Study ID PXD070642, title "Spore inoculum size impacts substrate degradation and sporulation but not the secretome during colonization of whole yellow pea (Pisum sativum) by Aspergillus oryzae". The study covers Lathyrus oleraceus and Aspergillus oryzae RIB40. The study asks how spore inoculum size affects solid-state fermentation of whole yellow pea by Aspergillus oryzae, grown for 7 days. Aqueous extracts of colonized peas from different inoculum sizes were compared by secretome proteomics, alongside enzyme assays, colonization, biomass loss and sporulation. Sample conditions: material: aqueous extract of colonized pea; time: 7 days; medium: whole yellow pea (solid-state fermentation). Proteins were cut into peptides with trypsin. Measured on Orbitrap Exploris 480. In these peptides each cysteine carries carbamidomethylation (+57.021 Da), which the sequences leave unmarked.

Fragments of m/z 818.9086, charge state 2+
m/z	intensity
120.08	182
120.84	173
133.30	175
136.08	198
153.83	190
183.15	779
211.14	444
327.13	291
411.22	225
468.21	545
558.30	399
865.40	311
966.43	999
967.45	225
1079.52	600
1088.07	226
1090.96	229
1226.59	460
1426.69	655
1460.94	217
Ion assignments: 865.40: y7, 966.43: y8, 1079.52: y9, 1226.59: y10, 1426.69: y12, 211.14: b2, 411.22: b4, 558.30: b5, 183.15: a2, 120.08: F immonium, 136.08: Y immonium
Matches:
1. PLAEFITNQGNNYR - strong, 90%
PTMs: none
Formula: C72H109N21O23
Theoretical neutral mass: 1635.8005 Da
Matched intensity: 70%
Neutral mass: 1635.803 Da
Residues whose order the peaks leave open: P1-L2, A3-E4, N8-R14